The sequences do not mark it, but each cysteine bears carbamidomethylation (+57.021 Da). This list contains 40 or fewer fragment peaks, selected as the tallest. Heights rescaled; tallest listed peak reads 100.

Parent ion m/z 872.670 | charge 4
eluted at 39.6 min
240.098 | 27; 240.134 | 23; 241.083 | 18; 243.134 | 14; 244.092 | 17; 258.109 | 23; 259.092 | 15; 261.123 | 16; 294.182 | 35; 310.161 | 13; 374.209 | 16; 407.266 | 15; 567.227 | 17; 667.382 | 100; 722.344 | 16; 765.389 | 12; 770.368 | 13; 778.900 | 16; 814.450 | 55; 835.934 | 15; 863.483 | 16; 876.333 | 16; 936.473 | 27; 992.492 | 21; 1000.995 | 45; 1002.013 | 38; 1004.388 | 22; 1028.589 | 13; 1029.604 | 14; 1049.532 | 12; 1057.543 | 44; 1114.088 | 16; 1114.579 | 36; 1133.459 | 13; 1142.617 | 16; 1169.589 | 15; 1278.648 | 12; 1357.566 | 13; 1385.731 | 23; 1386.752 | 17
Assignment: EKEDMNEQEQLLEEEEVDKNTLFPYLFK
Match confidence: 0.99
Mods: none; Monoisotopic mass: 3486.6388 Da; Matched intensity: 75%; Bonds covered: 14 of 27; Neutral mass: 3486.651 Da; Residues the ladder does not order: E1-E7, E14-V17, D18-K19, T21-L22, P24-Y25, F27-K28
Ion assignments: 294.182 = y2 | 407.266 = y3 | 667.382 = y5 | 814.450 = y6 | 1028.589 = y8 | 1142.617 = y9 | 1385.731 = y11 | 936.473 = y15^2 | 1000.995 = y16^2 | 1057.543 = y17^2 | 1114.088 = y18^2 | 876.333 = b7 | 1004.388 = b8 | 1133.459 = b9 | 567.227 = b9^2 | 992.492 = y16-NH3^2 | 1169.589 = y19-NH3^2 | 240.134 = b2-H2O | 1357.566 = b11-NH3 | 240.098 = internal EQ-H2O | 241.083 = internal EE-H2O | 243.134 = internal LE | 244.092 = internal NE | 258.109 = internal EQ | 259.092 = internal EE | 261.123 = internal PY | 374.209 = internal PYL

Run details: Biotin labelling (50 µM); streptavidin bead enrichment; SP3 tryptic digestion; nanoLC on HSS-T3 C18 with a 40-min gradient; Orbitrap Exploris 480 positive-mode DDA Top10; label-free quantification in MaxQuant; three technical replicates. Experimental condition: organism: Plasmodium falciparum; strain: NF54; extract: streptavidin pull-down of biotinylated proteins; method: nanoLC-MS/MS Orbitrap Exploris 480 DDA positive mode. Proteolytic enzyme: trypsin. Dissociation method: HCD.